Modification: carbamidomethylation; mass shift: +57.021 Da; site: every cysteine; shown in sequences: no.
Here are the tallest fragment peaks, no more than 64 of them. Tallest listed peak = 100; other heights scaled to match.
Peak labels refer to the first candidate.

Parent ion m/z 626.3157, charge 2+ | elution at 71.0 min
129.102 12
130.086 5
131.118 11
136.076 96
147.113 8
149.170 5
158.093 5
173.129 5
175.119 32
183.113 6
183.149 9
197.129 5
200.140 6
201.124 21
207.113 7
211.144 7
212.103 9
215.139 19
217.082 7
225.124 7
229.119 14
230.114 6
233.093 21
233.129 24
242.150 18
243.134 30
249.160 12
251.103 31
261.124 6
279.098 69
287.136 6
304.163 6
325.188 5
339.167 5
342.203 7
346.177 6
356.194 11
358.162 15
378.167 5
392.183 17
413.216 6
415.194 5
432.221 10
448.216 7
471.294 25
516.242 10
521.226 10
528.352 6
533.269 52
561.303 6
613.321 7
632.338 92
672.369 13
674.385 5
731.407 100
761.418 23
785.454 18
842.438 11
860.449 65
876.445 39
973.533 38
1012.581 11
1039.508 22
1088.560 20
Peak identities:
imm. Y	136.076
y1-NH3	158.093
int. VT-CO	173.129
y1	175.119
int. VT-H2O	183.113
int. VT	201.124
int. TQ-H2O	212.103
int. LE-CO	215.139
int. LE-H2O	225.124
int. DL	229.119
int. TQ	230.114
int. LE	243.134
a2	251.103
b2	279.098
y2-NH3	287.136
y2	304.163
int. LEV	342.203
int. DLE	358.162
b3	392.183
y3-NH3	415.194
y3	432.221
y4-NH3	516.242
b4	521.226
y4	533.269
y5	632.338
y6	731.407
y7-H2O	842.438
y7	860.449
y8	973.533
y9	1088.560
Candidate: YDLEVVTQER - 0.70 or YDIEVVTQER - 0.25
The I/L forms fit the peaks equally well.
Measured neutral mass: 1250.617 Da

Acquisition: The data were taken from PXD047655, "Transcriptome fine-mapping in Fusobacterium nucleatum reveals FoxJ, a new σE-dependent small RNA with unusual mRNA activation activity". Derived from Fusobacterium nucleatum subsp. nucleatum ATCC 23726. Digested with trypsin. Acquisition: HCD on Orbitrap Fusion.